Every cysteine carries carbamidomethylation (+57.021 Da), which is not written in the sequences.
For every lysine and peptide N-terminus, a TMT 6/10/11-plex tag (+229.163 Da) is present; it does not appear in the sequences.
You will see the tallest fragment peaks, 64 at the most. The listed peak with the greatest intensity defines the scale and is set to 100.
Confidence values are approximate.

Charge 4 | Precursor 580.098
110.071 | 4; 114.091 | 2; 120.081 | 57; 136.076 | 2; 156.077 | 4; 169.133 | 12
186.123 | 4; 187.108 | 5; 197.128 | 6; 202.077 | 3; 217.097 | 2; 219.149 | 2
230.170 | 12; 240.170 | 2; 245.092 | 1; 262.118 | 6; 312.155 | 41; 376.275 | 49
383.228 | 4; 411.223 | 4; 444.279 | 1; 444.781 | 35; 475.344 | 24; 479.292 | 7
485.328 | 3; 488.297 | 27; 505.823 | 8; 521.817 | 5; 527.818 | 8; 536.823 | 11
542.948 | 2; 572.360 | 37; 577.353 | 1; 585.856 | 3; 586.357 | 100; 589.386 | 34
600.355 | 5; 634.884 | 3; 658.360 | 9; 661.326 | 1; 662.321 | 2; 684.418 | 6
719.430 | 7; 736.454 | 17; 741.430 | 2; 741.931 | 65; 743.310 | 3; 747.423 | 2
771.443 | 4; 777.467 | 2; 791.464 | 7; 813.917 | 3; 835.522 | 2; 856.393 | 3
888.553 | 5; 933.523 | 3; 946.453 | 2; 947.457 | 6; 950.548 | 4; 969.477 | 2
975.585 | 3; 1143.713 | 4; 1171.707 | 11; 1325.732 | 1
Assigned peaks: 376.275 -> y1, 475.344 -> y2, 589.386 -> y3, 736.454 -> y4, 835.522 -> y5, 950.548 -> y6, 888.553 -> b4, 444.781 -> b4^2+, 975.585 -> b5, 488.297 -> b5^2+, 536.823 -> b6^2+, 1171.707 -> b7, 586.357 -> b7^2+, 634.884 -> b8^2+, 684.418 -> b9^2+, 741.931 -> b10^2+, 791.464 -> b11^2+, 572.360 -> y3-NH3, 719.430 -> y4-NH3, 933.523 -> y6-NH3, 479.292 -> b5-H2O^2+, 527.818 -> b6-H2O^2+, 577.353 -> b7-H2O^2+, 1143.713 -> a7, 169.133 -> internal-PV-CO, 197.128 -> internal-PV, 262.118 -> internal-FN, 312.155 -> internal-PVD, 411.223 -> internal-VPVD, 120.081 -> imm F, 230.170 -> tag ion
Proposed peptides:
1. SKVDSPVPVDVFNVK: very strong, 99%
PTMs: only the fixed ones
Intensity explained: 86%
Bond coverage: 11 of 14
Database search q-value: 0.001
Source protein: TonB-dependent receptor (EU348_15455, A0A411DQA8)

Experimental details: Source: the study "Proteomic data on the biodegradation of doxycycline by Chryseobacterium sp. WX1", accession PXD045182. Sample: Chryseobacterium sp. P567. Sample details: strain: WX1; material: cells; time: 24 h; medium: doxycycline degradation medium. Proteins were digested with trypsin. Peptides were fragmented with HCD and the spectra were recorded on Orbitrap Exploris 480.